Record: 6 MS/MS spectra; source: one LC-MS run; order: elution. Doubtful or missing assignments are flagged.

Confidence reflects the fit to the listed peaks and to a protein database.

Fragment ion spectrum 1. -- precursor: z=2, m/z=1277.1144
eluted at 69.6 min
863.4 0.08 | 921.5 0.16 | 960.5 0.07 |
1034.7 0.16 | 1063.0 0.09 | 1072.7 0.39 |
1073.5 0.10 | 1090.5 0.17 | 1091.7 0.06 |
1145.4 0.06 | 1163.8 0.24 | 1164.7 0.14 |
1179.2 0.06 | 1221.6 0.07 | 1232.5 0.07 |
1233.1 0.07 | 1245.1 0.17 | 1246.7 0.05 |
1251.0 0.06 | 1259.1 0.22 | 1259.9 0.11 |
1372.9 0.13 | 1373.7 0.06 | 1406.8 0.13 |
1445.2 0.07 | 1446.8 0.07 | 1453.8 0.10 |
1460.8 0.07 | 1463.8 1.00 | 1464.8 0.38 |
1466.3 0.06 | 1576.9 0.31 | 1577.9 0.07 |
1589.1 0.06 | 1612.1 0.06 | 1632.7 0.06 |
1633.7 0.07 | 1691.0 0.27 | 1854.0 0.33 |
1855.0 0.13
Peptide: EGDIGEVYNIGSGVELSNLETTEK
Confidence: 0.90
Also possible: none
Chemical formula: C108H173N27O44 | Calculated monoisotopic mass: 2552.2130 Da | Matched intensity: 70% | From protein: Low-salt glycan biosynthesis protein Agl12 (agl12, D4GU72)
Labelled peaks: 1463.8 y14+ | 1072.7 b10-H2O+ | 1464.8 y14+ isotope | 1854.0 y17+ | 1576.9 y15+ | 1691.0 y16+ | 1163.8 y10+ | 1090.5 b10+ | 1034.7 y9+ | 921.5 y8+ | 1164.7 y10+ isotope | 1855.0 y17+ isotope | 1406.8 y13+ | 863.4 b8+ | 1446.8 y14-NH3+ | 1577.9 y15+ isotope | 1633.7 b16+ isotope | 960.5 b9-NH3+ | 1632.7 b16+

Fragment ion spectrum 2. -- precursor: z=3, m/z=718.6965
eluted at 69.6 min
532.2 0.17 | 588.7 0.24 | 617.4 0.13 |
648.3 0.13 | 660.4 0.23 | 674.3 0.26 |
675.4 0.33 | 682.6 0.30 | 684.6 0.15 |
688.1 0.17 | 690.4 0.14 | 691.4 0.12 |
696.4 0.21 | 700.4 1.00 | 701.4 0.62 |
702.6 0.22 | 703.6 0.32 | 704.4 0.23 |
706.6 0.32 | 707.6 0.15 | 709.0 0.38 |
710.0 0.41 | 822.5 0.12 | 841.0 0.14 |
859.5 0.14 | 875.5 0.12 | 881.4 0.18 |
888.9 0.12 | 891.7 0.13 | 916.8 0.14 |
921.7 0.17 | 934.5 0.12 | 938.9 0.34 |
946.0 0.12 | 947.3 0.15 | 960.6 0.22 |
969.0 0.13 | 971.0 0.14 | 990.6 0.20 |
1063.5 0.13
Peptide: M[Oxidation]LVDSM[Oxidation]GDVTITNDGVTILK
Confidence: 0.90
Also possible: none
Chemical formula: C90H156N22O34S2 | Calculated monoisotopic mass: 2153.0596 Da | Matched intensity: 9% | From protein: Thermosome subunit 2 (cct2, O30560)
Labelled peaks: 960.6 y9+ | 881.4 b8+ | 859.5 y8+ | 648.3 b12++ | 891.7 b17++

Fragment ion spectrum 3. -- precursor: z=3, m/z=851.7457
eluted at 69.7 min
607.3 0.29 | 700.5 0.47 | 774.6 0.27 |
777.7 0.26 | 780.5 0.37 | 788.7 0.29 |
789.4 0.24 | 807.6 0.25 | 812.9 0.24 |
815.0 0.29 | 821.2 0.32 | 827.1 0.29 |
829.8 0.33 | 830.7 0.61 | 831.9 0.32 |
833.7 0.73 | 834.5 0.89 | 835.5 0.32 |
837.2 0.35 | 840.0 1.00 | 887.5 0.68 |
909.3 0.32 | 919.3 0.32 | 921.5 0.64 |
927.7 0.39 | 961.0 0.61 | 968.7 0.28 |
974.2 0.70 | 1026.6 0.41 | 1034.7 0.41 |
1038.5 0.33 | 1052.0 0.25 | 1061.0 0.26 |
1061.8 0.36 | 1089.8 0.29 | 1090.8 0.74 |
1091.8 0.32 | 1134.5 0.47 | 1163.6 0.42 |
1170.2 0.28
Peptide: EGDIGEVYNIGSGVELSNLETTEK
Confidence: 0.90
Also possible: none
Chemical formula: C108H173N27O44 | Calculated monoisotopic mass: 2552.2130 Da | Matched intensity: 36% | From protein: Low-salt glycan biosynthesis protein Agl12 (agl12, D4GU72)
Labelled peaks: 834.5 y7+ | 1090.8 b10+ | 974.2 b19++ | 921.5 y8+ | 700.5 b7+ | 1163.6 y10+ | 1034.7 y9+ | 927.7 y17++ | 1038.5 b20++ | 1091.8 b10+ isotope | 835.5 y7+ isotope | 607.3 y5+

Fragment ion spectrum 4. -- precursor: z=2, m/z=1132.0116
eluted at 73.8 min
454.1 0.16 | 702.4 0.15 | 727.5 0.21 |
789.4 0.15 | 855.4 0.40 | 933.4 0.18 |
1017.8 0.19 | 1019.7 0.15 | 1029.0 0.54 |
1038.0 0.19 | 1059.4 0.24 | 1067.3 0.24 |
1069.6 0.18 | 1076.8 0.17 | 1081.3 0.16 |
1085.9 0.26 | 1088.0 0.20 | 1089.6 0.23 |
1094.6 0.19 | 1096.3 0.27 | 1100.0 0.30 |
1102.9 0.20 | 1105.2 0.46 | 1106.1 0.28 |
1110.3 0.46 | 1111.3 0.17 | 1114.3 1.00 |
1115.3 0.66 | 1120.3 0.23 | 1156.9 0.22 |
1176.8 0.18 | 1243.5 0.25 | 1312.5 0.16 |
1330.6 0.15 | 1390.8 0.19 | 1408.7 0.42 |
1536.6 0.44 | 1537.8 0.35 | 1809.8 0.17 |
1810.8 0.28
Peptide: VIWTSDSGSSSSTLQSWTYNG
Confidence: 0.90
Also possible: none
Chemical formula: C98H143N25O37 | Calculated monoisotopic mass: 2262.0077 Da | Matched intensity: 34%
Labelled peaks: 1536.6 b15+ | 1408.7 b14+ | 855.4 y7+ | 1537.8 b15+ isotope | 1243.5 y11+ | 1089.6 b11-H2O+ | 727.5 y6+ | 1390.8 b14-H2O+ | 1069.6 y9+ | 933.4 b9+ | 1809.8 b17+ | 454.1 y4+ | 1312.5 y12-H2O+ | 789.4 b7+ | 1330.6 y12+ | 702.4 b6+

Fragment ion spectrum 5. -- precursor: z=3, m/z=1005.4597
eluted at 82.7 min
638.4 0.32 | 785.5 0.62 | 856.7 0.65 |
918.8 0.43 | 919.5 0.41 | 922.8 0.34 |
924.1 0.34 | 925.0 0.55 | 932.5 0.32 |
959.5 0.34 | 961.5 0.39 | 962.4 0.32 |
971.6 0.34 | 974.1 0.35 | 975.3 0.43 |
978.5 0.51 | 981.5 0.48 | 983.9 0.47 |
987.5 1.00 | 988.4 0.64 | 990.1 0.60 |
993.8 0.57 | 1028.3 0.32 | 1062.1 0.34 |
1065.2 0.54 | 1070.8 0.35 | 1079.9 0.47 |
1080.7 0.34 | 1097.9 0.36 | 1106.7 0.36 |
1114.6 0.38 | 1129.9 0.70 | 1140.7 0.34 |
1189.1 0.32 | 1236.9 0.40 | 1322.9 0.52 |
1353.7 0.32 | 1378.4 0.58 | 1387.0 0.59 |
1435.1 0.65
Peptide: GM[Oxidation]TEEKDYDWTVSVEDGTVAFGSALYK
Confidence: 0.60
Also possible: none
Labelled peaks: 856.7 y8+ | 1435.1 b26++ | 785.5 y7+ | 1079.9 b19++ | 638.4 y6+ | 1189.1 b21++

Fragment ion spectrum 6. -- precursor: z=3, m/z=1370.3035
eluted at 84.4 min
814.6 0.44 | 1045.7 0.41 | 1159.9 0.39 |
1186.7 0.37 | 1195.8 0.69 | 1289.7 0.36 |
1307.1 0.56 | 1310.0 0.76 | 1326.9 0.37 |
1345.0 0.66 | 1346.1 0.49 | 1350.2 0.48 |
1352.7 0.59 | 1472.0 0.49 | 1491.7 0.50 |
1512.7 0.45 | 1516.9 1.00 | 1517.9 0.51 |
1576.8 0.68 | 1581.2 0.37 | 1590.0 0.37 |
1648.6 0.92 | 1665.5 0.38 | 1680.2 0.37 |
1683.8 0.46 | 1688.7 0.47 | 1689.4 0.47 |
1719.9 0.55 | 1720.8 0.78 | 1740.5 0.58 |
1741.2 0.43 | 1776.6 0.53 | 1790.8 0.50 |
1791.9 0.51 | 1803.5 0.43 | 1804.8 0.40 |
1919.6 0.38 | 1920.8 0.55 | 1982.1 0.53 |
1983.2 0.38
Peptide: EM[Oxidation]DIDNPTAEM[Oxidation]IVEVAETQEDEAGDGTTTAVAIAGELLK
Confidence: 0.60
Also possible: none
Labelled peaks: 1516.9 y16+ | 1648.6 b31++ | 1310.0 y26++ | 1195.8 y24++ | 1345.0 y14+ | 1740.5 b33++ | 1719.9 b15+ | 1982.1 b38++ | 1517.9 y16+ isotope | 1791.9 b16+ isotope | 1491.7 b13+ | 1790.8 b16+ | 1346.1 y14+ isotope | 1688.7 y33++ | 1683.8 b32++ | 1512.7 b28++ | 814.6 y8+ | 1186.7 y12+

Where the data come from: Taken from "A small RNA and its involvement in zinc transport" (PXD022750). Species sampled: Haloferax volcanii. The sample: strain: H66; genotype: wild type; material: cells; extract: cytosolic fraction; medium: Hv-Ca medium with uracil; time: exponential phase (OD650 0.6-0.74). Protein cleavage by trypsin. Instrument used: LTQ Orbitrap Velos. Fragmentation used: CID. Low-resolution MS/MS; allow 0.5 m/z on fragment masses.